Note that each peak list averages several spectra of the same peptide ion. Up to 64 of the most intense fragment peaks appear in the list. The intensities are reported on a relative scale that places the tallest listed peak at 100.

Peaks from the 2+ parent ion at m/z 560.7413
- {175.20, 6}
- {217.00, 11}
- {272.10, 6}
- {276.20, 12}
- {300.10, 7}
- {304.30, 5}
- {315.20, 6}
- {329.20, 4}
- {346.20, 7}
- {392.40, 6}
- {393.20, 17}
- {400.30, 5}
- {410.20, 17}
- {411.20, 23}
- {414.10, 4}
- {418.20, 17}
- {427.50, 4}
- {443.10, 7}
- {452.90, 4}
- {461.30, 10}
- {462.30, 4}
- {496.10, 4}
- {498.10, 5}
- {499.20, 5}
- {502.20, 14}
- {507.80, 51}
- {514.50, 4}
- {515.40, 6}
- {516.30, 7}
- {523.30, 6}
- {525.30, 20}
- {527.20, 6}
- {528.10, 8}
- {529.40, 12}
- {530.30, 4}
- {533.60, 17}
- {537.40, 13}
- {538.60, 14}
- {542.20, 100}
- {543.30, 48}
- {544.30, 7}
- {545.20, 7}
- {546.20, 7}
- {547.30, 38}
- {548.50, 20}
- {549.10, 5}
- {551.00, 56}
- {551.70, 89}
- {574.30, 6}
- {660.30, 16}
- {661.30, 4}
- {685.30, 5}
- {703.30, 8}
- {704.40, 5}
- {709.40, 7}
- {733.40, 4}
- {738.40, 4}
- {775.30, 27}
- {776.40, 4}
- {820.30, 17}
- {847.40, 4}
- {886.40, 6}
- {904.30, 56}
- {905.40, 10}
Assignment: SEEDLENER - 0.99
Formula: C43H69N13O22
Explained intensity: 36%
Bond coverage: 7 of 8
Ions assigned:
- {175.20, 6} y1
- {217.00, 11} b2
- {272.10, 6} ?
- {276.20, 12} ?
- {300.10, 7} ?
- {304.30, 5} y2
- {315.20, 6} ?
- {329.20, 4} ?
- {346.20, 7} b3
- {392.40, 6} ?
- {393.20, 17} ?
- {400.30, 5} ?
- {410.20, 17} ?
- {411.20, 23} ?
- {414.10, 4} ?
- {418.20, 17} y3
- {427.50, 4} ?
- {443.10, 7} b4-H2O
- {452.90, 4} ?
- {461.30, 10} b4
- {462.30, 4} b4 isotope
- {496.10, 4} ?
- {498.10, 5} ?
- {499.20, 5} ?
- {502.20, 14} ?
- {507.80, 51} ?
- {514.50, 4} ?
- {515.40, 6} ?
- {516.30, 7} ?
- {523.30, 6} ?
- {525.30, 20} ?
- {527.20, 6} ?
- {528.10, 8} ?
- {529.40, 12} ?
- {530.30, 4} ?
- {533.60, 17} ?
- {537.40, 13} ?
- {538.60, 14} ?
- {542.20, 100} ?
- {543.30, 48} ?
- {544.30, 7} ?
- {545.20, 7} ?
- {546.20, 7} ?
- {547.30, 38} y4
- {548.50, 20} ?
- {549.10, 5} ?
- {551.00, 56} ?
- {551.70, 89} parent-H2O++
- {574.30, 6} b5
- {660.30, 16} y5
- {661.30, 4} y5 isotope
- {685.30, 5} b6-H2O
- {703.30, 8} b6
- {704.40, 5} b6 isotope
- {709.40, 7} ?
- {733.40, 4} ?
- {738.40, 4} ?
- {775.30, 27} y6
- {776.40, 4} y6 isotope
- {820.30, 17} ?
- {847.40, 4} ?
- {886.40, 6} y7-H2O
- {904.30, 56} y7
- {905.40, 10} y7 isotope

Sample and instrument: The sample under study is from Schizosaccharomyces pombe. Acquired with CID fragmentation. MS2 resolution: low (0.5 m/z tolerance).